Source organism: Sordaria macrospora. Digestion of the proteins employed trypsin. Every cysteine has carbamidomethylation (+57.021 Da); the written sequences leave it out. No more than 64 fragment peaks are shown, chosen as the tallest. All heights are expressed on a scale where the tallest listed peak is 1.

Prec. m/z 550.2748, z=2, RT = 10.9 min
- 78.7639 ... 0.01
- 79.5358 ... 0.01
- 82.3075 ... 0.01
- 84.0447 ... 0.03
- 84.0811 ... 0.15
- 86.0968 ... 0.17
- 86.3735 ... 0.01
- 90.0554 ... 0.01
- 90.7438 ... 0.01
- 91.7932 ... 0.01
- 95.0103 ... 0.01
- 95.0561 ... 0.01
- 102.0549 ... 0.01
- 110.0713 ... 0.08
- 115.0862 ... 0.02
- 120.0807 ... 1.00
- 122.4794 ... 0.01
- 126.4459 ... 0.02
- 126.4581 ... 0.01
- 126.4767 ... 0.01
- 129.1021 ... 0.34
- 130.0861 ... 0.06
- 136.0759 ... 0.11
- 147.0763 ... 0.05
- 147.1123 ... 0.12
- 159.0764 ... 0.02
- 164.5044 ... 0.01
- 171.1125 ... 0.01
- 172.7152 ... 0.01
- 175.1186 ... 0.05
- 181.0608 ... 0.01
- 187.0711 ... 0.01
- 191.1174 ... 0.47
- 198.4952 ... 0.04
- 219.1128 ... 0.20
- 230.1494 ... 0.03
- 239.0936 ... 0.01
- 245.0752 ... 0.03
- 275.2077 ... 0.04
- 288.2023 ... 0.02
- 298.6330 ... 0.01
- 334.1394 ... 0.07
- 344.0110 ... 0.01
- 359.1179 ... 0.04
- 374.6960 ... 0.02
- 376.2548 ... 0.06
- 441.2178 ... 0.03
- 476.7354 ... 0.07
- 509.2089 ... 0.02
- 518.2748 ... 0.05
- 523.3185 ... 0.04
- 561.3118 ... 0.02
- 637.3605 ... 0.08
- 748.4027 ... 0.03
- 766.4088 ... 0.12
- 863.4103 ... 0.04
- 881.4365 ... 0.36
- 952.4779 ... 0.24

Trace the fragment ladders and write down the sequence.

In neutral form, the 2+ precursor at m/z 550.2748 has a mass of 1098.535 Da.

y ions read from the C-terminal end; the starting point is water plus a proton (19.018):
y1 147.1123: +128.0945 = K
y2 275.2077: +128.0954 = K
y3 376.2548: +101.0471 = T
y4 523.3185: +147.0637 = F
y5 637.3605: +114.0420 = N
y6 766.4088: +129.0483 = E
y7 881.4365: +115.0277 = D
y8 952.4779: +71.0414 = A
Beyond the last y ion, up to the whole peptide (MH+): 147.06 = F

b-ion ladder, read starting at the N-terminus, from a single proton (1.007):
b2 219.1128: +218.1055 = a gap, perhaps A + F
b3 334.1394: +115.0266 = D

matched_peptide = FADENFTKK; calculated_mass = 1098.535 Da.

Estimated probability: 0.99
What each peak is: y1 = 147.1123 | y2 = 275.2077 | y3 = 376.2548 | y4 = 523.3185 | y5 = 637.3605 | y6 = 766.4088 | y7 = 881.4365 | y7++ = 441.2178 | y8 = 952.4779 | y8++ = 476.7354 | b2 = 219.1128 | b3 = 334.1394 | y1-H2O = 129.1021 | y1-NH3 = 130.0861 | y6-H2O = 748.4027 | a2 = 191.1174 | int AD-CO = 159.0764 | int AD = 187.0711 | int TK = 230.1494 | int DE = 245.0752 | int DEN = 359.1179 | imm(E-H2O) = 84.0447 | imm(K-NH3) = 84.0811 | imm(E) = 102.0549 | imm(F) = 120.0807